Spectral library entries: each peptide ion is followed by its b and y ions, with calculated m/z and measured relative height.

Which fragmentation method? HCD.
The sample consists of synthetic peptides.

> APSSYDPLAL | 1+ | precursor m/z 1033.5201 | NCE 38
mz 132.102 abund 70 y1 | mz 169.097 abund 999 b2 | mz 203.139 abund 210 y2 |
mz 256.129 abund 539 b3 | mz 316.223 abund 120 y3 | mz 343.161 abund 300 b4 |
mz 413.276 abund 470 y4 | mz 506.225 abund 110 b5 | mz 621.251 abund 719 b6 |
mz 718.304 abund 50 b7 | mz 831.388 abund 90 b8

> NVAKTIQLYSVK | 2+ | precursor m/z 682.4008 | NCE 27
mz 147.113 abund 160 y1 | mz 246.181 abund 80 y2 | mz 333.213 abund 240 y3 |
mz 413.251 abund 549 b4 | mz 496.277 abund 230 y4 | mz 514.298 abund 110 b5 |
mz 540.327 abund 70 y9++ | mz 575.845 abund 40 y10++ | mz 609.361 abund 230 y5 |
mz 625.379 abund 170 y11++ | mz 627.382 abund 60 b6 | mz 737.419 abund 320 y6 |
mz 755.441 abund 40 b7 | mz 850.503 abund 400 y7 | mz 868.525 abund 60 b8 |
mz 951.551 abund 999 y8 | mz 1031.588 abund 60 b9 | mz 1079.646 abund 10 y9 |
mz 1118.620 abund 30 b10 | mz 1217.689 abund 20 b11

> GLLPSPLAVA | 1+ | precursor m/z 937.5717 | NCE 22
mz 284.197 abund 20 b3 | mz 381.250 abund 50 b4 | mz 468.282 abund 30 b5 |
mz 470.297 abund 340 y5 | mz 565.334 abund 150 b6 | mz 654.382 abund 999 y7 |
mz 678.419 abund 170 b7 | mz 749.456 abund 360 b8 | mz 767.466 abund 170 y8 |
mz 848.524 abund 769 b9

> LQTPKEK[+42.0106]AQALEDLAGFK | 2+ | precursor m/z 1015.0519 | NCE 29
mz 147.113 abund 110 y1 | mz 242.150 abund 390 b2 | mz 294.181 abund 120 y2 |
mz 343.198 abund 170 b3 | mz 351.203 abund 300 y3 | mz 422.240 abund 250 y4 |
mz 535.324 abund 270 y5 | mz 569.317 abund 40 b10++ | mz 650.351 abund 140 y6 |
mz 697.388 abund 100 b6 | mz 747.894 abund 110 b13++ | mz 779.393 abund 130 y7 |
mz 795.430 abund 210 y14++ | mz 843.957 abund 999 y15++ | mz 867.493 abund 90 b7 |
mz 892.477 abund 140 y8 | mz 894.481 abund 440 y16++ | mz 938.531 abund 30 b8 |
mz 963.515 abund 200 y9 | mz 1091.573 abund 130 y10 | mz 1162.610 abund 250 y11 |
mz 1250.710 abund 40 b11 | mz 1332.716 abund 170 y12 | mz 1461.758 abund 160 y13 |
mz 1494.780 abund 40 b13 | mz 1686.906 abund 150 y15

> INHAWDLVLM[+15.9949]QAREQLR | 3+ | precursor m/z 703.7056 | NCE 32
mz 175.119 abund 333 y1 | mz 228.134 abund 95 b2 | mz 288.203 abund 71 y2 |
mz 365.193 abund 666 b3 | mz 416.262 abund 71 y3 | mz 436.230 abund 285 b4 |
mz 450.754 abund 24 y7++ | mz 545.304 abund 48 y4 | mz 580.814 abund 48 y9++ |
mz 622.310 abund 119 b5 | mz 630.348 abund 95 y10++ | mz 686.890 abund 309 y11++ |
mz 737.337 abund 71 b6 | mz 744.404 abund 357 y12++ | mz 837.443 abund 999 y13++ |
mz 850.421 abund 48 b7 | mz 872.962 abund 904 y14++ | mz 941.491 abund 238 y15++ |
mz 949.489 abund 48 b8 | mz 998.513 abund 48 y16++